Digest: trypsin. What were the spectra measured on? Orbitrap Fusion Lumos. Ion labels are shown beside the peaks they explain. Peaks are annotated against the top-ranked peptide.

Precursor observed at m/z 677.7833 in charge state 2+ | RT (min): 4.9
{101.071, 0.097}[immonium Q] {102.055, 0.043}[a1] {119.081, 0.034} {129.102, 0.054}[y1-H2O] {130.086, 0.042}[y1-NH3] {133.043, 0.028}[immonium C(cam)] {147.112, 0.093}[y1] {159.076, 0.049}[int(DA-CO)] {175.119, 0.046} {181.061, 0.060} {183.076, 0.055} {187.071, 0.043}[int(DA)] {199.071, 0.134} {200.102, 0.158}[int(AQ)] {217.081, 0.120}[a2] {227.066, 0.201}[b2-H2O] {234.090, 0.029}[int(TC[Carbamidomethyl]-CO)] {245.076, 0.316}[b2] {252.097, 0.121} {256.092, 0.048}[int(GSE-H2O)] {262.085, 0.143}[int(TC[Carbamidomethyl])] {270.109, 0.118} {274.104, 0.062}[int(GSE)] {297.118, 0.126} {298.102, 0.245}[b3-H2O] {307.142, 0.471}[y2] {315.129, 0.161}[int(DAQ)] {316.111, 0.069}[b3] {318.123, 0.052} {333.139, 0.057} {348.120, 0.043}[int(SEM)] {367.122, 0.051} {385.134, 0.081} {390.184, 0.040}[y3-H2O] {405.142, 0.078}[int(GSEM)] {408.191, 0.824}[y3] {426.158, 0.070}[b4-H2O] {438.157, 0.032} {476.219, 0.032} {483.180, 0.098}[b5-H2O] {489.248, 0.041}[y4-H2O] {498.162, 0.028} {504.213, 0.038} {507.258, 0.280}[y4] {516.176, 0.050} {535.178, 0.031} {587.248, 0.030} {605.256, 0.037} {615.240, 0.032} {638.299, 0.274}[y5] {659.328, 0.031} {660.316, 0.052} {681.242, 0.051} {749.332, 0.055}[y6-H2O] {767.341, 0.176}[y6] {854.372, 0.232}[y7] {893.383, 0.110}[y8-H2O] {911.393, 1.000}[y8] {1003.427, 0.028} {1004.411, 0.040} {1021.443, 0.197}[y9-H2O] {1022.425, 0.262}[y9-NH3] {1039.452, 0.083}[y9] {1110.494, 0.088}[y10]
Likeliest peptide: EDAQGSEMVTC[Carbamidomethyl]K
Assignment confidence: 99%
Close rivals: nothing close
PTMs: carbamidomethylation on C11; Share of listed intensity explained: 82%; Precursor neutral mass: 1353.552 Da; Residues the ladder does not order: E1-D2